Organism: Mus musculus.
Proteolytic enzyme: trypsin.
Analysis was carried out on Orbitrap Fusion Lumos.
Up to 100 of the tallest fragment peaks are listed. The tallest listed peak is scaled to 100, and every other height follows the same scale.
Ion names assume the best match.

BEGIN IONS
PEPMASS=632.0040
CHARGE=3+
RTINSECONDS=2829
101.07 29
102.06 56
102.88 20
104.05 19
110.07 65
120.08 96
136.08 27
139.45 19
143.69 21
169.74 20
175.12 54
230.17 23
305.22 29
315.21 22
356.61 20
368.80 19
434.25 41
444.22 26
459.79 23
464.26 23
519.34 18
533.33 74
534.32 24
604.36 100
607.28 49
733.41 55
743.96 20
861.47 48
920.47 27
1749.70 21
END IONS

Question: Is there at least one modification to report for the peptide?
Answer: Yes, as follows: a TMTpro tag on the N-terminus.

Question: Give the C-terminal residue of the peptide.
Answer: Arginine, i.e. R.

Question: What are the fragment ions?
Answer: Imm-Q (101.07) | Imm-E (102.06) | Imm-Y (136.08) | y1 (175.12) | tag ion (305.22) | b1 (434.25) | y4 (444.22) | b2 (533.33) | b3 (604.36) | y5 (607.28) | b4 (733.41) | b5 (861.47)

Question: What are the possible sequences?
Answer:
#1 [+304.2071]-EVAEQLAEIYGPDR (confidence 99%)

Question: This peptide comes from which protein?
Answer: Dolichol-phosphate mannosyltransferase subunit 1 (Dpm1, O70152), residues 73 to 86.

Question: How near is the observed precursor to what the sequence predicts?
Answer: The theoretical value, m/z 632.0008, yields a relative error of +5.1 ppm.

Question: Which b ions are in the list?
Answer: b1, b2, b3, b4 and b5.

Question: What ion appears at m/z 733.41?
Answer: The ion b4 accounts for m/z 733.41: the first 4 residues (EVAE), charge 1+.